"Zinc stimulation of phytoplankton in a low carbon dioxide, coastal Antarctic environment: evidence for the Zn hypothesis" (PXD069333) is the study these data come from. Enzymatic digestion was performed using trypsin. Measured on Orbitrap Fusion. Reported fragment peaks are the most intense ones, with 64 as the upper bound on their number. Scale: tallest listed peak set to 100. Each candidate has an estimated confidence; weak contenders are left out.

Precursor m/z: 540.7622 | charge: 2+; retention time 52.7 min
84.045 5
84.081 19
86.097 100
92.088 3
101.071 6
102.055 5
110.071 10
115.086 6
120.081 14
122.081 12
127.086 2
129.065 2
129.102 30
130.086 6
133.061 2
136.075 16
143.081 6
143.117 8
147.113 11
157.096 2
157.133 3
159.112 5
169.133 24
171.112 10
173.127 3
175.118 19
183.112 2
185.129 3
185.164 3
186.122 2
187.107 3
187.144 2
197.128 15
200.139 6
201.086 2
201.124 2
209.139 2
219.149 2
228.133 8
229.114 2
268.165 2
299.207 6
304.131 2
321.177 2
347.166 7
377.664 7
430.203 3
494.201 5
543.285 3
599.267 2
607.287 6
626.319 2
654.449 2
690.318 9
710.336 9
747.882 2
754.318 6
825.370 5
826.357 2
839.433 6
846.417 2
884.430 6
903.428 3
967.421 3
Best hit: IGGVM[+15.9949]IM[+15.9949]GDR [99%]
Calculated monoisotopic mass: 1079.5104 Da; Precursor mass error: -0.5 ppm; Share of listed intensity explained: 43%; Backbone bonds with an ion: 8 of 9; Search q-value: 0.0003; Measured neutral mass: 1079.510 Da
Annotation:
* 86.097 = immonium L/I
* 143.117 = a2
* 171.112 = b2
* 175.118 = y1
* 200.139 = a3
* 228.133 = b3
* 304.131 = internal GVM[+15.9949]
* 347.166 = y3
* 377.664 = y6++
* 430.203 = y4-CH4SO
* 494.201 = y4
* 543.285 = y5-CH4SO
* 607.287 = y5
* 690.318 = y6-CH4SO
* 754.318 = y6
* 846.417 = y8-CH4SO
* 903.428 = y9-CH4SO
* 967.421 = y9